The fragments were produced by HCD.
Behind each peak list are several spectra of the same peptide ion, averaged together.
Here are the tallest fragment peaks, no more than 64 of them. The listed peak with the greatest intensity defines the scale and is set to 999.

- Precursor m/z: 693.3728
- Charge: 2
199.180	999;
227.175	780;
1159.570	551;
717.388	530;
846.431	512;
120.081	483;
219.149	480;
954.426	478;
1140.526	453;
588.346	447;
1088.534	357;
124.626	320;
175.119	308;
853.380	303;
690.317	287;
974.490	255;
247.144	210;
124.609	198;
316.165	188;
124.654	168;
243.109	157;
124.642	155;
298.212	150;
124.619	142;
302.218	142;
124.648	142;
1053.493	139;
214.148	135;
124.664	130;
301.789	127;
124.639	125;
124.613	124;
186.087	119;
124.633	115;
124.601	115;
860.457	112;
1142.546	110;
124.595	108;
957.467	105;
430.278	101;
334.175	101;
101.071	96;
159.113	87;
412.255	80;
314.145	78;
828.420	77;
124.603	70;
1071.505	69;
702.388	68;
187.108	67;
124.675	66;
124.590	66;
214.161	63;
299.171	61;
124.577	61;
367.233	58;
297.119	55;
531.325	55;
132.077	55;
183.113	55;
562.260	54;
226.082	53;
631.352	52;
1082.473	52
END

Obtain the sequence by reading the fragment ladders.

Converting the precursor at m/z 693.3728 (2+) to neutral mass gives 1384.731 Da.

The y series is read from the C-terminus and starts from water plus a proton (19.018):
y1 175.119: +156.101 = R
y2 302.218: +127.099 = L/I(+14.02)
y3 430.278: +128.060 = Q
y4 531.325: +101.047 = T
y5 588.346: +57.021 = G
y6 717.388: +129.042 = E
y7 846.431: +129.043 = E
y8 974.490: +128.059 = Q
y9 1088.534: +114.044 = N
y10 1159.570: +71.036 = A
From the final y ion to the whole peptide (MH+): 226.17 = maybe L/I + L/I

b ladder as read from the N-terminus, with a proton (1.007) as the base:
b2 227.175: +226.168 = maybe L/I + L/I
b3 298.212: +71.037 = A
b4 412.255: +114.043 = N

So far the sequence reads <226.168>ANQEEGTQL(me)R, with masses in place of the unread parts. Each L may be isoleucine.

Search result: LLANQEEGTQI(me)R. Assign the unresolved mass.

Gap 226.168 -> LL (226.168)
Peptide mass: 1384.731 Da (calculated).

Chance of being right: 0.99
Fragment ions: 101.071 = imm. Q; 175.119 = y1; 186.087 = int(AN); 199.180 = a2; 227.175 = b2; 243.109 = int(NQ); 298.212 = b3; 299.171 = int(LAN); 302.218 = y2; 314.145 = int(ANQ); 412.255 = b4; 430.278 = y3; 531.325 = y4; 588.346 = y5; 717.388 = y6; 828.420 = y7-18; 846.431 = y7; 957.467 = y8-17; 974.490 = y8; 1071.505 = y9-17; 1088.534 = y9; 1142.546 = y10-17; 1159.570 = y10